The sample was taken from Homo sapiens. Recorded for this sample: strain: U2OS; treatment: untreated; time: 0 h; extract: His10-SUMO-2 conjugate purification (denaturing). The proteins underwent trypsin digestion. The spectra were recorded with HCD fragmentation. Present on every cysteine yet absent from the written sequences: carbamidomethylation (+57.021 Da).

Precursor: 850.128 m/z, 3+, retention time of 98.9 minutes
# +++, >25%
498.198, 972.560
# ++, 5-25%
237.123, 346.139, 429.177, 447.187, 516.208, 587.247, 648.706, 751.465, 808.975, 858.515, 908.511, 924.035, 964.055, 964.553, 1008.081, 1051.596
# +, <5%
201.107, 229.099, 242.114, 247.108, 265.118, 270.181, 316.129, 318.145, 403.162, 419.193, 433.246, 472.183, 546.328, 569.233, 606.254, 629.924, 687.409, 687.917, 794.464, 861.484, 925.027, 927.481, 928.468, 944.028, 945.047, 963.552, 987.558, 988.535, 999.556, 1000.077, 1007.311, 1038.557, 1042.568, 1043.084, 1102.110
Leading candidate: [Gln->pyro-Glu]-QAYTSAPMVDNELLRLSLRLFK
Assignment confidence: highly likely
Next best: n/a
Formula: C115H186N30O33S
Theoretical neutral mass: 2547.3519 Da
Intensity explained: 75%
Protein match: Zinc finger CCCH domain-containing protein 13 (ZC3H13, Q5T200)
Protein's organism: Homo sapiens
Neutral mass: 2547.362 Da
Order not fixed by the main ion series: Q1-Y3, N11-E12, L13-K22
Peaks accounted for: 201.107 -> int(PM-CO) | 229.099 -> int(PM) | 237.123 -> int(YT-CO) | 247.108 -> int(YT-H2O) | 265.118 -> int(YT) | 318.145 -> a3 | 346.139 -> b3 | 419.193 -> a4 | 429.177 -> b4-H2O | 447.187 -> b4 | 516.208 -> b5-H2O | 587.247 -> b6-H2O | 629.924 -> y10++ | 751.465 -> y12++ | 808.975 -> y13++ | 858.515 -> y14++ | 924.035 -> y15++ | 963.552 -> y16-H2O++ | 964.055 -> y16-NH3++ | 964.553 -> y16-NH3++ isotope | 972.560 -> y16++ | 999.556 -> y17-NH3++ | 1008.081 -> y17++ | 1043.084 -> y18-NH3++ | 1051.596 -> y18++ | 1102.110 -> y19++